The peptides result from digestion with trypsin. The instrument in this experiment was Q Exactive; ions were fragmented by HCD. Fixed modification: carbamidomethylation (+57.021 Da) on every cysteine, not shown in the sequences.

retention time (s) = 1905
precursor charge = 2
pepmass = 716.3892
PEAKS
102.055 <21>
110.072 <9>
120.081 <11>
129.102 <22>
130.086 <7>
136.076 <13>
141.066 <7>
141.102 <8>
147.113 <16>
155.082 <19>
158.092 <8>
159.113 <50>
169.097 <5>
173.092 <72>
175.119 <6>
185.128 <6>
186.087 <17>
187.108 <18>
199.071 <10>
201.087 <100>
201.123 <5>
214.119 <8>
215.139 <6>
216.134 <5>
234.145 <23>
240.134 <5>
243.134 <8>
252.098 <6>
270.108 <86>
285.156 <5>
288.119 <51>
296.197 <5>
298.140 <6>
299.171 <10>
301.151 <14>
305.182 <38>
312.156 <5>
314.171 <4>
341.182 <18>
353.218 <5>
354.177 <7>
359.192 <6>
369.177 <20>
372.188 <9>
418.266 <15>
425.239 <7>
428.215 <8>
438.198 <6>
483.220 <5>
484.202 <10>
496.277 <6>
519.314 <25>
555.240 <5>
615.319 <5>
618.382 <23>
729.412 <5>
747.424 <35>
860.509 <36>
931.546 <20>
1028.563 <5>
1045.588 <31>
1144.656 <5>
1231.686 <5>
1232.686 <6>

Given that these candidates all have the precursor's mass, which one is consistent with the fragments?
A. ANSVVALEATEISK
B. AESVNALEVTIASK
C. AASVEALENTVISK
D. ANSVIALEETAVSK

B fits best.

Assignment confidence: near certain, 99%
Annotation:
102.06,immonium E
129.10,y1-H2O
130.09,y1-NH3
147.11,y1
158.09,internal NA-CO
159.11,internal SV-CO
169.10,internal SV-H2O
173.09,a2
185.13,internal AL
186.09,internal NA
187.11,internal SV
201.09,b2
201.12,internal VT
214.12,internal VN
215.14,internal TI
216.13,y2-H2O
234.15,y2
243.13,internal LE
270.11,b3-H2O
285.16,internal VNA
288.12,b3
299.17,internal NAL
301.15,internal SVN
305.18,y3
314.17,internal ALE
369.18,b4-H2O
372.19,internal SVNA
418.27,y4
428.22,internal NALE
483.22,b5-H2O
484.20,b5-NH3
519.31,y5
555.24,b6-NH3
618.38,y6
729.41,y7-H2O
747.42,y7
860.51,y8
931.55,y9
1028.56,y10-NH3
1045.59,y10
1144.66,y11
1231.69,y12
1232.69,y12 isotope